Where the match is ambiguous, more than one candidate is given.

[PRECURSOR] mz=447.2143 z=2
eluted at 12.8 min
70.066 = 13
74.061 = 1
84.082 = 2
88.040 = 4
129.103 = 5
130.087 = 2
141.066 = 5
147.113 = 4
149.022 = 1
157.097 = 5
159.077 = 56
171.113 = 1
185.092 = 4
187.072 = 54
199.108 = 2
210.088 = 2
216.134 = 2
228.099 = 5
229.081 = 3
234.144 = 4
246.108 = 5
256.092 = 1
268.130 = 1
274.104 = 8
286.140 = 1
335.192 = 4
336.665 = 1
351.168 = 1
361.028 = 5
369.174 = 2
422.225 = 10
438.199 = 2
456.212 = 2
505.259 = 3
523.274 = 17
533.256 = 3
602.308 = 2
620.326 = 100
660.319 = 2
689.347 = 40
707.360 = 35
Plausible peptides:
1. DASPTSTSK (99%)
Modifications: none
Calculated mass: 892.4138 Da
Mass error: +0.3 ppm
Intensity explained: 92%
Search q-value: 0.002
Source protein: SS18-like protein 2 (SS18L2, Q9UHA2)
Protein positions: 66-74
Organism: Homo sapiens
Neutral mass: 892.414 Da
Order not shown by the fragments: D1-A2
Interpreted peaks:
147.113 y1
234.144 y2
335.192 y3
422.225 y4
523.274 y5
620.326 y6
707.360 y7
187.072 b2
274.104 b3
129.103 y1-H2O
130.087 y1-NH3
216.134 y2-H2O
505.259 y5-H2O
602.308 y6-H2O
689.347 y7-H2O
256.092 b3-H2O
88.040 a1
159.077 a2
246.108 a3
157.097 internal-SP-CO
171.113 internal-PT-CO
185.092 internal-SP
199.108 internal-PT
268.130 internal-SPT-H2O
286.140 internal-SPT
70.066 Imm-P
74.061 Imm-T
84.082 Imm-K-NH3

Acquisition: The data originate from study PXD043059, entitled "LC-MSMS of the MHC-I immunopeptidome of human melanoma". In terms of species, the sample is from Homo sapiens. Sample conditions: extract: MHC class I immunoprecipitated peptides. Protease: none. The mass spectrometer used for acquisition was orbitrap.